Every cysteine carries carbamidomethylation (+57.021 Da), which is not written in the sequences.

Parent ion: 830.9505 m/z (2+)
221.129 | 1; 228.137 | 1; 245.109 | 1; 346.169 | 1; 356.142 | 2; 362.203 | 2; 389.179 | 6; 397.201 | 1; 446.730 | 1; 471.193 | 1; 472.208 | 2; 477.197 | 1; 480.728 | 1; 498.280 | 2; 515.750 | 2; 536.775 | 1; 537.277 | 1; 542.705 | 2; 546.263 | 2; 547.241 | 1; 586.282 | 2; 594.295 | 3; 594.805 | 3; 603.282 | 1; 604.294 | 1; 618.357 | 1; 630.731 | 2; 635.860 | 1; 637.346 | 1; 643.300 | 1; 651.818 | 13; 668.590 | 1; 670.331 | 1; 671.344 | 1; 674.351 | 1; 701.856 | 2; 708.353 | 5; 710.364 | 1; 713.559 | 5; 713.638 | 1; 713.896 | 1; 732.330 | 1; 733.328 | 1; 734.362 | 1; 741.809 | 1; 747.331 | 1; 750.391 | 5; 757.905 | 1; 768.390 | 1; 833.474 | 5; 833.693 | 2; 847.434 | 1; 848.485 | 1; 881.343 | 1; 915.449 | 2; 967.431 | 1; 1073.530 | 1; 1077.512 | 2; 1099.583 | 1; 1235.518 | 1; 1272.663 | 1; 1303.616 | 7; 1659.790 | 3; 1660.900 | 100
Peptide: AYRPDGSGGVINLITK (confidence 70%)
Assignments: 472.21 (b10-17^2), 480.73 (b10^2), 537.28 (b11^2), 594.30 (b12^2), 603.28 (b5), 635.86 (y13^2), 713.90 (y14^2), 747.33 (b7), 757.91 (b15^2), 1073.53 (b11), 1660.90 (precursor)

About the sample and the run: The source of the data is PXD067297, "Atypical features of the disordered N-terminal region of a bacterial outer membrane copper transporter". Sample from Caulobacter vibrioides NA1000. Recorded for this sample: strain: NA1000; medium: PYE. The protein sample was treated with trypsin for digestion. The data come from timsTOF Pro.